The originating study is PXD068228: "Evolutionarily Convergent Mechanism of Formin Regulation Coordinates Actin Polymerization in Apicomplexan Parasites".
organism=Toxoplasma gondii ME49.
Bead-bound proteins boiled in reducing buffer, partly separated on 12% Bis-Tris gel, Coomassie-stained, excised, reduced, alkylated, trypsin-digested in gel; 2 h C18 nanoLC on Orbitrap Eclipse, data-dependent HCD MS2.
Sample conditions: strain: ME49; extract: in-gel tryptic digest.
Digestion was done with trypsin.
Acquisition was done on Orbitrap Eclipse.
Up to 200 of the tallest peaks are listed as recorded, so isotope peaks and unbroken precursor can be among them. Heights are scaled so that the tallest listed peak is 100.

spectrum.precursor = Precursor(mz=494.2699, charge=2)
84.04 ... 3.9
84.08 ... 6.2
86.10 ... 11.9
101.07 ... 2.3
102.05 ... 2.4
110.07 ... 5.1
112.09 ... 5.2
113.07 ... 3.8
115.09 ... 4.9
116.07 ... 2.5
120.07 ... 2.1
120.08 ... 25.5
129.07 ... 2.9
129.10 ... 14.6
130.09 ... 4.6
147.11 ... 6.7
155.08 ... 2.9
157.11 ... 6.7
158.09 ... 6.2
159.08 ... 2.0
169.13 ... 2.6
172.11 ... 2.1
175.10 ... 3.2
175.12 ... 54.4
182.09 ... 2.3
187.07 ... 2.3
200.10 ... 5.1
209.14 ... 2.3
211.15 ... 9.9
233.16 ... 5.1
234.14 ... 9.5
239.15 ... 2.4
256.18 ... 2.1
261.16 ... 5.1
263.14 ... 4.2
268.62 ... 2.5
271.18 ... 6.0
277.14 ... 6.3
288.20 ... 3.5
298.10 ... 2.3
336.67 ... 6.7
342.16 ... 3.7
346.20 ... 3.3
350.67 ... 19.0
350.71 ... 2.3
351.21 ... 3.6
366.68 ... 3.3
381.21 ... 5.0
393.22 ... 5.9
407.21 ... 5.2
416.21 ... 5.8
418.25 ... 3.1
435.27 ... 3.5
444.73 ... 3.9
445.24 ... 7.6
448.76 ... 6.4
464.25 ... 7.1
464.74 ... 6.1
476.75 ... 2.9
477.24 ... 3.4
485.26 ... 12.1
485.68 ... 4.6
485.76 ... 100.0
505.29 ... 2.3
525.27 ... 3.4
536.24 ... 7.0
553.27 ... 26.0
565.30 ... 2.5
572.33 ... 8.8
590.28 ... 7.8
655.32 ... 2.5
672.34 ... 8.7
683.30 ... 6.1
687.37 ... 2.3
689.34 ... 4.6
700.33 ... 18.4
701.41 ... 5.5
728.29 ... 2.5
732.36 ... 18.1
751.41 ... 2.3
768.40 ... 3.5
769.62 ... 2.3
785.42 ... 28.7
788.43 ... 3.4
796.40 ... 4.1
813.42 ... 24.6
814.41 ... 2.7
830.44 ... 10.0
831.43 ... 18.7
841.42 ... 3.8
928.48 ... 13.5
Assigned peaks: prec-NH3(2+) (485.76); y1 (175.12); a6 (785.42); b4 (553.27); imm. F (120.08); b6 (813.42); b5(2+) (350.67); y6 (831.43); b5 (700.33); y5 (732.36); prec-H2O(2+) (485.26); imm. L/I (86.10); y4 (572.33); a5 (672.34); b4-NH3 (536.24); y1-H2O (157.11); b4(2+) (277.14); y1-NH3 (158.09); b5-NH3 (683.30); y2-NH3 (271.18); b6(2+) (407.21); imm. R-NH3 (112.09); internal FI-CO (233.16); internal FI (261.16); imm. H (110.07); b5-NH3(2+) (342.16); y3 (435.27); y2 (288.20); a4 (525.27); y5(2+) (366.68); y3-NH3 (418.25); y6-NH3 (814.41); b4-NH3(2+) (268.62); b2-NH3 (239.15); internal C(+57.02)H (298.10); b2 (256.18)
Proposed sequence: RVC(+57.02)HFIR
Chance of being right: 0.99
Other candidates: none found
Calculated mass: 986.5232 Da
Precursor error: +2.0 ppm
Explained intensity: 65%
Protein: Eukaryotic initiation factor-3 subunit 10, putative (TGME49_201680, S8GP08)
Position in protein: 733-739
Species: Toxoplasma gondii
Precursor neutral mass: 986.525 Da
Residues the ladder does not order: none